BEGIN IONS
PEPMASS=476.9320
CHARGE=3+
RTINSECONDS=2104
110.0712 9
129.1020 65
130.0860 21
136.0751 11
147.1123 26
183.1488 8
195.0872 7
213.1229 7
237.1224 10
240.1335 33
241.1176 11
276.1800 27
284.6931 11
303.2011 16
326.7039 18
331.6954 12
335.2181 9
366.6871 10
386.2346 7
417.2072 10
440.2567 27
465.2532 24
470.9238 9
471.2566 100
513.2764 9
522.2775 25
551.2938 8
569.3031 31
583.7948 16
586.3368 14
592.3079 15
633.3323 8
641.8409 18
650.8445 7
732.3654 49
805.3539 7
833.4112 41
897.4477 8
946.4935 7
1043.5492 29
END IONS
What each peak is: 471.2566 -> precursor-NH3³⁺, 129.1020 -> y1-H2O, 732.3654 -> y6, 833.4112 -> y7, 240.1335 -> b2-H2O, 569.3031 -> y5, 1043.5492 -> y9, 440.2567 -> y4, 147.1123 -> y1, 522.2775 -> y9²⁺, 130.0860 -> y1-NH3, 641.8409 -> b11²⁺, 303.2011 -> y3, 583.7948 -> b10-NH3²⁺, 592.3079 -> b10²⁺, 136.0751 -> immonium Y, 241.1176 -> b2-NH3, 366.6871 -> y6²⁺, 417.2072 -> y7²⁺, 513.2764 -> y9-H2O²⁺, 470.9238 -> precursor-H2O³⁺, 110.0712 -> immonium H, 633.3323 -> b11-NH3²⁺, 551.2938 -> y5-H2O, 946.4935 -> y8, 386.2346 -> b3, 650.8445 -> y11²⁺, 195.0872 -> internal HG
Assignment: KEKPLTYEHGVK
Confidence: 0.99
Formula: C65H105N17O19
Explained intensity: 80%
Protein: Rho-related GTP-binding protein RhoJ (RHOJ, Q9H4E5)
Location: 151-162
Organism: Homo sapiens
Stretches of unproven order: E2-K3

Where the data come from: Sample organism: Homo sapiens. Fragmentation | HCD.